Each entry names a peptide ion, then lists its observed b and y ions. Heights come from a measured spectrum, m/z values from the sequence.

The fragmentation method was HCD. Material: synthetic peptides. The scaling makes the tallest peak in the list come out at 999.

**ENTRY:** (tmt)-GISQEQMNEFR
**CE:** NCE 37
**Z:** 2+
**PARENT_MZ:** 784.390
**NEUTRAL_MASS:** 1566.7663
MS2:
(175.119,999) y1
(287.192,619) b1
(322.187,869) y2
(400.276,559) b2
(451.230,110) y3
(487.308,350) b3
(565.273,140) y4
(615.366,509) b4
(744.409,629) b5
(824.372,380) y6
(872.468,659) b6
(953.415,130) y7
(1003.508,250) b7
(1081.473,150) y8
(1117.551,230) b8
(1168.505,500) y9
(1246.594,250) b9
(1281.589,90) y10
(1393.662,300) b10
END

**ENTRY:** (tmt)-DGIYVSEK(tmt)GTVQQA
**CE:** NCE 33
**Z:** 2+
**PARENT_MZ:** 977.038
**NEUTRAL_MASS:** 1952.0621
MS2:
(218.114,110) y2
(345.197,999) b1
(346.172,30) y3
(402.219,729) b2
(445.241,10) y4
(515.303,949) b3
(603.310,20) y6
(675.887,280) b8²⁺
(678.366,759) b4
(704.398,270) b9²⁺
(754.922,639) b10²⁺
(776.433,20) y12²⁺
(777.434,430) b5
(804.456,480) b11²⁺
(804.943,240) y13²⁺
(864.466,150) b6
(868.485,589) b12²⁺
(932.514,320) b13²⁺
(960.568,200) y7
(993.509,170) b7
(1089.610,60) y8
(1176.642,200) y9
(1275.711,100) y10
(1350.767,50) b8
(1407.788,20) b9
(1438.774,120) y11
(1508.836,30) b10
(1551.858,20) y12
(1607.905,30) b11
(1608.879,70) y13
END

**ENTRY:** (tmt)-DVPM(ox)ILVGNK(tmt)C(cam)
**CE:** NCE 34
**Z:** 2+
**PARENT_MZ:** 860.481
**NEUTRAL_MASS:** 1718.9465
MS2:
(179.048,20) y1
(345.197,999) b1
(444.266,669) b2
(536.306,90) y2
(541.318,50) b3
(638.851,20) y9²⁺
(650.349,60) y3
(688.354,40) b4
(707.371,330) y4
(771.460,20) b10²⁺
(801.438,30) b5
(806.439,180) y5
(914.522,30) b6
(919.523,130) y6
(1013.590,20) b7
(1032.607,50) y7
(1184.655,10) b9
(1276.695,50) y9
END

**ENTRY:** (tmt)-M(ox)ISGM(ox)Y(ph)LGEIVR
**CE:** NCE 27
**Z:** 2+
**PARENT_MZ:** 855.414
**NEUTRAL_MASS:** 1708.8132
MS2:
(175.119,999) y1
(274.187,350) y2
(377.206,709) b1
(387.271,480) y3
(490.290,699) b2
(516.314,100) y4
(573.336,130) y5
(577.322,260) b3
(686.420,90) y6
(1133.506,150) y9
(1220.538,250) y10
(1323.556,100) b9
(1333.622,120) y11
(1535.709,90) b11
END

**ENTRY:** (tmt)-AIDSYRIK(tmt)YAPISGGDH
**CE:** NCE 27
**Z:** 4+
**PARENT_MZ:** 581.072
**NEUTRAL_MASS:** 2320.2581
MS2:
(156.077,410) y1
(271.104,40) y2
(301.207,10) b1
(341.661,20) y7²⁺
(385.147,20) y4
(468.261,10) b6²⁺
(472.179,50) y5
(529.318,230) b3
(547.324,70) b10³⁺
(569.312,20) y13³⁺
(579.675,20) b11³⁺
(598.323,410) y14³⁺
(616.350,30) b4
(617.370,90) b12³⁺
(637.341,10) y10²⁺
(646.380,40) b13³⁺
(665.387,40) b14³⁺
(682.315,60) y7
(684.395,90) b15³⁺
(693.883,20) y11²⁺
(722.737,999) b16³⁺
END

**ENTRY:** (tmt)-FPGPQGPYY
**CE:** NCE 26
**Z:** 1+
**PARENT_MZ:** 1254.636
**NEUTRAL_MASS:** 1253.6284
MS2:
(377.239,80) b1
(474.291,10) b2
(531.313,40) b3
(724.330,80) y6
(756.424,110) b5
(781.352,30) y7
(813.446,100) b6
(878.404,999) y8
(1073.562,80) b8
END

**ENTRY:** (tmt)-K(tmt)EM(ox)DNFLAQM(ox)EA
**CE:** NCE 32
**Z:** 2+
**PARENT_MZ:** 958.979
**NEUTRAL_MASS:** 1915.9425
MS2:
(219.098,100) y2
(366.133,569) y3
(494.192,130) y4
(565.229,70) y5
(587.428,300) b1
(620.326,849) b6²⁺
(676.868,999) b7²⁺
(678.313,20) y6
(712.386,869) b8²⁺
(716.471,140) b2
(776.416,759) b9²⁺
(849.933,130) b10²⁺
(863.506,20) b3
(978.533,130) b4
(1092.576,90) b5
(1239.644,150) b6
(1352.728,200) b7
(1423.766,170) b8
(1551.824,40) b9
END

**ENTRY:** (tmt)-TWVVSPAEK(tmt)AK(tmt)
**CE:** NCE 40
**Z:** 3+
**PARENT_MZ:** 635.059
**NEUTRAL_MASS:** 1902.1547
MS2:
(331.218,999) b1
(376.276,476) y1
(402.789,307) y3²⁺
(447.313,415) y2
(467.310,108) y4²⁺
(502.829,61) y5²⁺
(517.297,815) b2
(551.355,599) y6²⁺
(594.871,461) y7²⁺
(616.366,860) b3
(644.405,323) y8²⁺
(693.940,154) y9²⁺
(715.434,446) b4
(728.932,77) b9²⁺
(764.450,31) b10²⁺
(786.979,138) y10²⁺
(802.466,277) b5
(804.571,77) y3
(933.613,61) y4
(970.556,31) b7
(1004.650,61) y5
(1099.599,31) b8
(1101.703,246) y6
(1188.735,154) y7
(1287.804,61) y8
END